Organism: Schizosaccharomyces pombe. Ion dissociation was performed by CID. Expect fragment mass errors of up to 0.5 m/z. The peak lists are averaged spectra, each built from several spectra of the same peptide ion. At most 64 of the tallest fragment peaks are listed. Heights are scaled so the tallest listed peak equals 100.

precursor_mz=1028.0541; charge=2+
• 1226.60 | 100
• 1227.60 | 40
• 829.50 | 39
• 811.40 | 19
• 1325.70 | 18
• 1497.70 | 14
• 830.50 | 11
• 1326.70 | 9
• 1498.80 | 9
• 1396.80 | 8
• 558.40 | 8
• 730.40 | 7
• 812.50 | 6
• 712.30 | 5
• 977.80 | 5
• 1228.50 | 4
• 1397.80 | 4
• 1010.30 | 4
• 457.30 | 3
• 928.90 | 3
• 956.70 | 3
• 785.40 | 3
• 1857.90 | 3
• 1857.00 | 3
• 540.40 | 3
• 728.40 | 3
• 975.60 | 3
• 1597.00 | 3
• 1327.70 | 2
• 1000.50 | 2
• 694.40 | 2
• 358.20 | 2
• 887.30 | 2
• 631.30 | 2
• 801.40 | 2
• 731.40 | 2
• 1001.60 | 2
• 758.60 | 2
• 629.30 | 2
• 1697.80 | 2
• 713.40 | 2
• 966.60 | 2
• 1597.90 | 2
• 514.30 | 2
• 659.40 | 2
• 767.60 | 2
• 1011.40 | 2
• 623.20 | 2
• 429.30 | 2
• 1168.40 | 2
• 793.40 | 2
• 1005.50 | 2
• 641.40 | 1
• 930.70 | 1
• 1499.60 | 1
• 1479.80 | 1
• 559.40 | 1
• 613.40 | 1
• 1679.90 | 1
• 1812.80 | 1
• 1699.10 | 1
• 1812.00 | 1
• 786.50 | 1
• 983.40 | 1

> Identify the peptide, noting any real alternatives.
TPPYVTAVPEIESITVNPK
Probability correct: 99%

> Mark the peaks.
mz,ion
358.20,y3
457.30,y4
631.30,a6
712.30,b7-H2O
713.40,b7-H2O M+1
730.40,b7
731.40,b7 M+1
801.40,a8
811.40,b8-H2O
812.50,b8-H2O M+1
829.50,b8
830.50,b8 M+1
887.30,y8
928.90,y17^2
977.80,y18^2
1000.50,y9
1226.60,y11
1227.60,y11 M+1
1325.70,y12
1326.70,y12 M+1
1396.80,y13
1397.80,y13 M+1
1497.70,y14 or b14
1597.00,y15
1597.90,y15 M+1
1812.00,b17
1812.80,b17 M+1
1857.00,y17
1857.90,y17 M+1